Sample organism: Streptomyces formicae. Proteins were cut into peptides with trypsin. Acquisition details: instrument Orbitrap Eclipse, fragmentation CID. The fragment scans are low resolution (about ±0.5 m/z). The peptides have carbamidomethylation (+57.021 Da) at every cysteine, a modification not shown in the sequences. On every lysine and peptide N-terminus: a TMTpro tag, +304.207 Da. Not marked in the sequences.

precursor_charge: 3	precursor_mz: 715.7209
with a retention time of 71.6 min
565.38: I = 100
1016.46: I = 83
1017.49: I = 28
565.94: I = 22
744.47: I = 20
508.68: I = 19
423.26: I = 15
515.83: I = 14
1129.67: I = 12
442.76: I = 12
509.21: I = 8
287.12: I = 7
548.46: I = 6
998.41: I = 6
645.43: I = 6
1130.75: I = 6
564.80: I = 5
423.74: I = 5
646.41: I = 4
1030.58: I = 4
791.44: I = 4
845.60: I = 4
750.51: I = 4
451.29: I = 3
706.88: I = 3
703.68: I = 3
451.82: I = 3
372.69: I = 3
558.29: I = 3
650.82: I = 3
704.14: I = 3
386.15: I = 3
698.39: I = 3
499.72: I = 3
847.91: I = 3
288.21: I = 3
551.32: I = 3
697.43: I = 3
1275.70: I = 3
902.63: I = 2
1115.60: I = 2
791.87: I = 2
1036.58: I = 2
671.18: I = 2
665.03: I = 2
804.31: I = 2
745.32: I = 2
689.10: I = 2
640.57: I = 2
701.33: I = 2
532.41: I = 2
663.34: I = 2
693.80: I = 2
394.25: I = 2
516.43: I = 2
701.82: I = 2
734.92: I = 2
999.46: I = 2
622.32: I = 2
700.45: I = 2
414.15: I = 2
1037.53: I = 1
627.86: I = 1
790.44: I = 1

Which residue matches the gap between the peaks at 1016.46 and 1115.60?
The peaks are 99.14 apart, matching valine (V) with residue mass 99.07.

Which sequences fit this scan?
GVALVTGQVPDGTGADDLR
ID confidence: 99%

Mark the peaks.
| m/z | ion |
|---|---|
| 386.15 | y3-NH3 |
| 423.26 | b6^2 |
| 499.72 | y10-H2O^2 |
| 508.68 | y10^2 |
| 515.83 | b8^2 |
| 558.29 | y11^2 |
| 565.38 | b9^2 |
| 645.43 | b4 |
| 650.82 | y13^2 |
| 744.47 | b5 |
| 745.32 | b5 M+1 |
| 750.51 | b13^2 |
| 845.60 | b6 |
| 902.63 | b7 |
| 998.41 | y10-H2O |
| 999.46 | y10-H2O M+1 |
| 1016.46 | y10 |
| 1017.49 | y10 M+1 |
| 1030.58 | b8 |
| 1115.60 | y11 |
| 1129.67 | b9 |
| 1130.75 | b9 M+1 |

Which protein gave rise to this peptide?
Alanine--tRNA ligase (alaS, A0A291Q3J4), residues 779 to 797.

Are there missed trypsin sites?
No.

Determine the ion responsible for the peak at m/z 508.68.
Ion: y10^2. m/z: 508.68. Corresponds to the last 10 residues (PDGTGADDLR), charge 2+.

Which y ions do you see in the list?
y10, y11 and y13.